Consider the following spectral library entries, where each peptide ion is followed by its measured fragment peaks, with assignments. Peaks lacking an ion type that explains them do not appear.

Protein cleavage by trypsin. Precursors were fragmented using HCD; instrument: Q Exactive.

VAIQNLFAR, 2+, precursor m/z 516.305
120.081	70	imm(F)
143.118	59	a2
158.092	16	y1-17
171.113	49	b2
175.119	71	y1
200.139	12	int. NL-28
228.134	9	int. NL
242.150	21	int. IQ
246.157	16	y2
376.199	10	y3-17
393.224	29	y3
506.308	23	y4
620.351	100	y5
731.384	32	y6-17
748.408	84	y6
861.493	54	y7
932.527	30	y8
How sure: very strong

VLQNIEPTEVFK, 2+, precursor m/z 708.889
120.080	15	imm(F)
129.102	20	y1-18
130.086	11	y1-17
147.112	20	y1
185.165	67	a2
213.159	26	b2
294.181	25	y2
310.140	11	int. EPT-18
328.150	21	int. EPT
341.218	18	b3
356.193	16	int. LQN
393.249	14	y3
427.219	28	int. PTEV
438.236	11	b4-17
455.263	17	b4
522.292	9	y4
593.812	12	y10-18^2
702.377	41	y6-18
720.392	100	y6
831.426	31	y7-18
849.434	38	y7
962.516	20	y8
1076.562	35	y9
1187.599	17	y10-17
1188.601	19	y10-17 M+1
How sure: very strong

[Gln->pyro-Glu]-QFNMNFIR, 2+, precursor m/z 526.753
120.081	100	imm(F)
175.120	53	y1
231.113	73	a2
259.107	23	b2
288.204	33	y2
373.151	47	b3
435.273	49	y3
549.316	61	y4
680.351	24	y5
How sure: very strong

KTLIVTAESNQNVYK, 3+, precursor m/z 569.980
129.102	100	y1-18
130.086	28	y1-17
136.076	69	imm(Y)
147.113	53	y1
310.176	30	y2
428.327	9	a4
456.321	19	b4
523.285	16	y4
555.388	24	b5
638.423	9	b6-18
727.472	12	b7
765.388	8	y6
835.386	9	y7-17
852.427	23	y7
981.467	11	y8
How sure: very strong